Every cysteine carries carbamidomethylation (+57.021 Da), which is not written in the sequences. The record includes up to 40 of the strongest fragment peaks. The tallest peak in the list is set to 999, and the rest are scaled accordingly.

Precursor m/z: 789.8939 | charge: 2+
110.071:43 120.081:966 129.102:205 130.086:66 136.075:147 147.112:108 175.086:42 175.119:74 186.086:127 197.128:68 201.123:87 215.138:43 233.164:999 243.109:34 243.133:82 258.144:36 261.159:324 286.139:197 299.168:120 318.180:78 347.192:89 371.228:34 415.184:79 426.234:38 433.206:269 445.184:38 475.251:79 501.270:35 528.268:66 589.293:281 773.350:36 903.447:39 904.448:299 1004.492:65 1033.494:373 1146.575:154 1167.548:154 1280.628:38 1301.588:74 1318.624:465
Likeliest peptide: FLGDIEIW(ox)NQAEK
Confidence in the match: 0.75
Neutral mass: 1577.773 Da
Fragment annotation: 233.16 [a2], 120.08 [immonium F], 1318.62 [y11], 1033.49 [y8], 261.16 [b2], 904.45 [y7], 589.29 [y5], 433.21 [b4], 129.10 [y1-H2O], 286.14 [int LGD], 1146.58 [y9], 147.11 [y1], 347.19 [y3], 243.13 [int IE], 415.18 [int GDIE], 475.25 [y4], 318.18 [b3], 1301.59 [y11-NH3], 130.09 [y1-NH3], 215.14 [int IE-CO], 445.18 [int W(ox)NQ], 773.35 [y6-H2O], 258.14 [y2-H2O], 243.11 [int NQ]

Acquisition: The sample comes from Mus musculus. Digestion was done with trypsin. The instrument in this experiment was Q Exactive Plus.